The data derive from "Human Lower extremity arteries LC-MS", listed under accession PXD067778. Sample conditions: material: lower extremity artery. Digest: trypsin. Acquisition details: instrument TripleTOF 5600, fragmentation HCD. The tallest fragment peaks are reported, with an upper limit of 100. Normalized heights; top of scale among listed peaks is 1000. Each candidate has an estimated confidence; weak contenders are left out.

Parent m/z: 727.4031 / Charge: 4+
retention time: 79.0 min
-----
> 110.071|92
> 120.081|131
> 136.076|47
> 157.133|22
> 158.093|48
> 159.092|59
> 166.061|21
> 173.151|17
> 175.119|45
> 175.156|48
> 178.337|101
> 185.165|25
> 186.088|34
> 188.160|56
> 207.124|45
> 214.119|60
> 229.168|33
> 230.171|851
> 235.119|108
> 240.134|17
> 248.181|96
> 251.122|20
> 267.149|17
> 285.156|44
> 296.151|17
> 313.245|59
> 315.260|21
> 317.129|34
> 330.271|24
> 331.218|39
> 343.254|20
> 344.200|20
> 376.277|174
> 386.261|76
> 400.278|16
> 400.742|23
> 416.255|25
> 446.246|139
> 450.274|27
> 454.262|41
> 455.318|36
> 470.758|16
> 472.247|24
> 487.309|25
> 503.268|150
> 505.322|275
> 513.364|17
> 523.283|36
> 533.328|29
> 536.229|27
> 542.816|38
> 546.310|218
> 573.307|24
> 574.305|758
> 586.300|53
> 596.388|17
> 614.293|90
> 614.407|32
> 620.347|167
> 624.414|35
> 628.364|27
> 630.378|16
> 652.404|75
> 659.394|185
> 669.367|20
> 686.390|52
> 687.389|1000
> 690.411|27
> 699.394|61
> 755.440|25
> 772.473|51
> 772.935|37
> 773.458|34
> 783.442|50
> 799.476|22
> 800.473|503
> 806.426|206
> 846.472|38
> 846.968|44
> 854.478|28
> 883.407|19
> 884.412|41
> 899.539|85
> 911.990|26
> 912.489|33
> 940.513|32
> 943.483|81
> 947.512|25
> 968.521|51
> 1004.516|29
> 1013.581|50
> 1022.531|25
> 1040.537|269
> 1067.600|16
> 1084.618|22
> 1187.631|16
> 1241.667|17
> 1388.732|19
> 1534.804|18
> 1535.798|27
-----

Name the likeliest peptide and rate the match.
[TMT6plex]-TDGALLVNAMFFK[TMT6plex]PHWDEK[TMT6plex] (confident)

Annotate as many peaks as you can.
376.277 (y1); 505.322 (y2); 620.347 (y3); 806.426 (y4); 943.483 (y5); 472.247 (y5^2); 1040.537 (y6); 699.394 (y7^2); 772.935 (y8^2); 846.472 (y9^2); 911.990 (y10^2); 947.512 (y11^2); 331.218 (b1); 446.246 (b2); 503.268 (b3); 574.305 (b4); 687.389 (b5); 800.473 (b6); 899.539 (b7); 1013.581 (b8); 1084.618 (b9); 487.309 (y2-H2O); 1022.531 (y6-H2O); 1067.600 (b9-NH3); 546.310 (a4); 659.394 (a5); 772.473 (a6); 158.093 (int. NA-CO); 186.088 (int. NA); 207.124 (int. PH-CO); 214.119 (int. VN); 235.119 (int. PH); 285.156 (int. VNA); 317.129 (int. NAM); 455.318 (int. K[TMT6plex]P); 536.229 (int. PHWD); 652.404 (int. FFK[TMT6plex]); 783.442 (int. MFFK[TMT6plex]); 110.071 (Imm-H); 120.081 (Imm-F); 159.092 (Imm-W); 230.171 (whole tag); 846.968 (y9^2 isotope); 912.489 (y10^2 isotope)